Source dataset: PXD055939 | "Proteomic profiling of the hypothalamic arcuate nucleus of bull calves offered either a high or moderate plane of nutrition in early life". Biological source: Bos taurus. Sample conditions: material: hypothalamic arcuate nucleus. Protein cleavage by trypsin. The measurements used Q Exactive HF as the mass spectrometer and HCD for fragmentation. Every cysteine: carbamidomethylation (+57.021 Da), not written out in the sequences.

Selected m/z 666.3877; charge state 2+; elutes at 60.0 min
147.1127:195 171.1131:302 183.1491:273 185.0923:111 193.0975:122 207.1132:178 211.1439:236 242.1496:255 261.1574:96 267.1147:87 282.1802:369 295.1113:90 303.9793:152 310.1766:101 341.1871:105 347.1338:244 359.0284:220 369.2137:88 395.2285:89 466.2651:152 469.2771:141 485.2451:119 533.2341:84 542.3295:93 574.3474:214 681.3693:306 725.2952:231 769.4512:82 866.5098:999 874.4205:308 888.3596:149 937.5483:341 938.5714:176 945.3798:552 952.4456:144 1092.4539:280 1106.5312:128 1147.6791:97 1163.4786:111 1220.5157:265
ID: PSPIAPGGLGPIQK
Assignment confidence: 0.90
Other candidates: -
Modifications: none
Molecular formula: C61H102N16O17
Calculated mass: 1330.7609 Da
Mass error: -0.0 ppm
Explained intensity: 36%
Backbone bonds with an ion: 6 of 13
Source protein: T-complex 11 like 1 (TCP11L1, A0A3Q1LT06)
Residues: 461-474
Measured neutral mass: 1330.761 Da
Residues the ladder does not order: P1-S2, P3-I4, G7-L9, G10-Q13
Annotation:
147.1127 → y1
185.0923 → b2
282.1802 → PIA internal
369.2137 → SPIA internal
395.2285 → b4
466.2651 → b5
469.2771 → y10++
542.3295 → y5
574.3474 → y12++
769.4512 → y8
866.5098 → y9
937.5483 → y10
1147.6791 → y12